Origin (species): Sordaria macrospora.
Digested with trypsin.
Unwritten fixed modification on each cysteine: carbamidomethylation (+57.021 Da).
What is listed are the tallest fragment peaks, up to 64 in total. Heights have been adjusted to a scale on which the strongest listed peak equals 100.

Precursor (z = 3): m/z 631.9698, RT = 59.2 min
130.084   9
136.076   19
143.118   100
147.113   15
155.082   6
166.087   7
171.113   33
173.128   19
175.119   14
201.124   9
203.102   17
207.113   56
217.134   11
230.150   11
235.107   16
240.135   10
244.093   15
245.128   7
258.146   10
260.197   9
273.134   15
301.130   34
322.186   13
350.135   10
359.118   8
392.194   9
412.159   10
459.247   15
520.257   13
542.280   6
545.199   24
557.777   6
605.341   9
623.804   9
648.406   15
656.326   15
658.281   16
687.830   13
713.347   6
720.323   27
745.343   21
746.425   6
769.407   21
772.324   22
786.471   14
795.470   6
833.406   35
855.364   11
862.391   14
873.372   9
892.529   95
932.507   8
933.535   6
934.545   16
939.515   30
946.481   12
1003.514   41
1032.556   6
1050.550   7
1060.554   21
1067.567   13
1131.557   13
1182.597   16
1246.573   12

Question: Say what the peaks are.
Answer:
175.119: y(1)
322.186: y(2)
459.247: y(3)
720.323: y(5)
833.406: y(6)
946.481: y(7)
1003.514: y(8)
1131.557: y(9)
623.804: y(10)^2
687.830: y(12)^2
745.343: y(13)^2
862.391: y(15)^2
171.113: b(2)
258.146: b(3)
542.280: y(4)-CH4SO
656.326: y(5)-CH4SO
769.407: y(6)-CH4SO
939.515: y(8)-CH4SO
1067.567: y(9)-CH4SO
557.777: y(9)-NH3^2
1182.597: y(10)-CH4SO
713.347: y(13)-CH4SO^2
240.135: b(3)-H2O
873.372: b(9)-H2O
143.118: a(2)
230.150: a(3)
244.093: internal-DGA
350.135: internal-SFD
359.118: internal-DGAD

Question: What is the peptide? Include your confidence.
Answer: GISFDGADQGLLNM(ox)HFR
Est. probability: 99%
Probably co-isolated: HYEDLNTKPFFAGLIK (3+), giving y(1) 147.113, y(2) 260.197, b(2) 301.130, b(4) 545.199, y(6) 648.406, b(5) 658.281, b(6) 772.324, y(7) 795.470, y(8) 892.529